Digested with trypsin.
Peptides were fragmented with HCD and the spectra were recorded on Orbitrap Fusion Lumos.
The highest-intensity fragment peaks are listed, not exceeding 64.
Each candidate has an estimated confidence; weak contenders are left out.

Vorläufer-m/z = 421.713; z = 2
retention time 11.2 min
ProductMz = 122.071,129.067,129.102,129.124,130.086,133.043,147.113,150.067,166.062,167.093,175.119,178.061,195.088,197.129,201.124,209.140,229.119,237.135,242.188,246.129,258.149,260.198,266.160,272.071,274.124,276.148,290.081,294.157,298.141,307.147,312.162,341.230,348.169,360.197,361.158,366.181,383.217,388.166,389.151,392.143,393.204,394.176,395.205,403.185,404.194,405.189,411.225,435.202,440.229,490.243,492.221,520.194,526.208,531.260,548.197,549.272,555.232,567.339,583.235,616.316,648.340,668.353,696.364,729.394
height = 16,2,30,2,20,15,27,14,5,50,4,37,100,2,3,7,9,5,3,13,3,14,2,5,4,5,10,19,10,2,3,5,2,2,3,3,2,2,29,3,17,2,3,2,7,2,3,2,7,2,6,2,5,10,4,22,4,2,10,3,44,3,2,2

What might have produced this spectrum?
GHVEC(cam)LK (prob. 98%)

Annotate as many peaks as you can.
147.113  y1
260.198  y2
549.272  y4
648.340  y5
393.204  y6++
195.088  b2
294.157  b3
583.235  b5
129.102  y1-H2O
130.086  y1-NH3
242.188  y2-H2O
531.260  y4-H2O
276.148  b3-H2O
405.189  b4-H2O
167.093  a2
266.160  a3
201.124  VE-CO internal
209.140  HV-CO internal
229.119  VE internal
237.135  HV internal
246.129  C(cam)L-CO internal
272.071  EC(cam)-H2O internal
274.124  C(cam)L internal
290.081  EC(cam) internal
348.169  HVE-H2O internal
366.181  HVE internal
389.151  VEC(cam) internal
526.208  HVEC(cam) internal
133.043  imm C(cam)

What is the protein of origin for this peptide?
Ankycorbin (Rai14, Q9EP71), residues 64 to 70.

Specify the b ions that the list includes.
b2, b3 and b5.

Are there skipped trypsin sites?
None.